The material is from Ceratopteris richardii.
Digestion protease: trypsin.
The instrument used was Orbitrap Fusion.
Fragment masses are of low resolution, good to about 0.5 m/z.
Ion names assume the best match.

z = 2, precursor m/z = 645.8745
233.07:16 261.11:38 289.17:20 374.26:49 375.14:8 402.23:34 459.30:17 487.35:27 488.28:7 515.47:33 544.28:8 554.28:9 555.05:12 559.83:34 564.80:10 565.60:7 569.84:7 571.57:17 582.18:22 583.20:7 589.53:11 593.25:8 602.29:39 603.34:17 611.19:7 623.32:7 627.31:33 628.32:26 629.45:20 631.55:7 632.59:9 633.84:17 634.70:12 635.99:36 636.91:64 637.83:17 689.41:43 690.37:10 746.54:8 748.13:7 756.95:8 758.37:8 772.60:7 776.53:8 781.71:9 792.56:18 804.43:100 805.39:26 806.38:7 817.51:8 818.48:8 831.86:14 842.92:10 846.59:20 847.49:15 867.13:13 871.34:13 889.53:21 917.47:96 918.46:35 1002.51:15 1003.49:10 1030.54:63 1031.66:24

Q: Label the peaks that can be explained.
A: 289.17 = y2 +NR | 402.23 = y3 +I | 515.47 = y4 +L | 602.29 = y5 +S | 689.41 = y6 +S | 804.43 = y7 +D | 917.47 = y8 +L | 1030.54 = y9 +I | 589.53 = y10^2 +F | 261.11 = b2 +LF | 374.26 = b3 +I | 487.35 = b4 +L | 776.53 = b7 +DSS | 889.53 = b8 +L | 1002.51 = b9 +I | 758.37 = b7-H2O | 459.30 = a4 or y8^2 | 636.91 = precursor-H2O^2 | 375.14 = b3+i | 488.28 = b4+i | 603.34 = y5+i | 690.37 = y6+i | 805.39 = y7+i | 918.46 = y8+i | 1003.49 = b9+i | 1031.66 = y9+i

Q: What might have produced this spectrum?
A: LFILDSSLINR (99%)

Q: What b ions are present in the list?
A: b2, b3, b4, b7, b8 and b9.

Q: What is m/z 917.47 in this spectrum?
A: It is y8 at m/z 917.47: the last 8 residues (LDSSLINR), charge 1+.